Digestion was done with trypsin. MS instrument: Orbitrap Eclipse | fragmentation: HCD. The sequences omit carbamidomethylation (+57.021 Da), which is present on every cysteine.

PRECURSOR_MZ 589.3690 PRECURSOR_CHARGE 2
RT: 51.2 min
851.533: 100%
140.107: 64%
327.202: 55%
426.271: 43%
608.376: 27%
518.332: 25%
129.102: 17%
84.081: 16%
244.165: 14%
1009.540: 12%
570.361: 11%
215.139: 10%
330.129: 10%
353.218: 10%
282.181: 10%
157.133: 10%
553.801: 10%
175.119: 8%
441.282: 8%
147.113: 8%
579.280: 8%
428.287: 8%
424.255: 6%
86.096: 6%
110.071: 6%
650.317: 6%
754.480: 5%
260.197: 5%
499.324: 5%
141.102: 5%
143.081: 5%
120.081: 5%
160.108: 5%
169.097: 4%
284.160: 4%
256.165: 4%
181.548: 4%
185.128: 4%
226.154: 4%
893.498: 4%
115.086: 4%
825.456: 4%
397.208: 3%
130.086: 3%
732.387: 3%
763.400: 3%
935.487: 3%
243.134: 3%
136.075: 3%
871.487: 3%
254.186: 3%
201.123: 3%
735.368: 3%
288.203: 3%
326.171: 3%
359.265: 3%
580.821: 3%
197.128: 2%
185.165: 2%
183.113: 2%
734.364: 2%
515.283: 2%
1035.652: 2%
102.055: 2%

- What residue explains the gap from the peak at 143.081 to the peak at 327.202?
  For a gap of 184.121, the match is lysine (K) with propionylation, with residue mass 184.121.

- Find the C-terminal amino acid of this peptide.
  It is lysine (K).

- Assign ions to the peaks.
  m/z 147.113: y1
m/z 244.165: y2
m/z 754.480: y7
m/z 851.533: y8
m/z 426.271: y8++
m/z 1035.652: y9
m/z 518.332: y9++
m/z 143.081: b2
m/z 327.202: b3
m/z 424.255: b4
m/z 129.102: y1-H2O
m/z 130.086: y1-NH3
m/z 226.154: y2-H2O
m/z 115.086: a2
m/z 197.128: int VP
m/z 254.186: int K[Propionyl]P-CO
m/z 256.165: int AK[Propionyl]
m/z 282.181: int K[Propionyl]P
m/z 284.160: int PSV
m/z 353.218: int AK[Propionyl]P
m/z 608.376: int PSVPKV
m/z 84.081: Imm-K-NH3

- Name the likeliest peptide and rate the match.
    AAK[Propionyl]PSVPKVPK (confidence 0.90)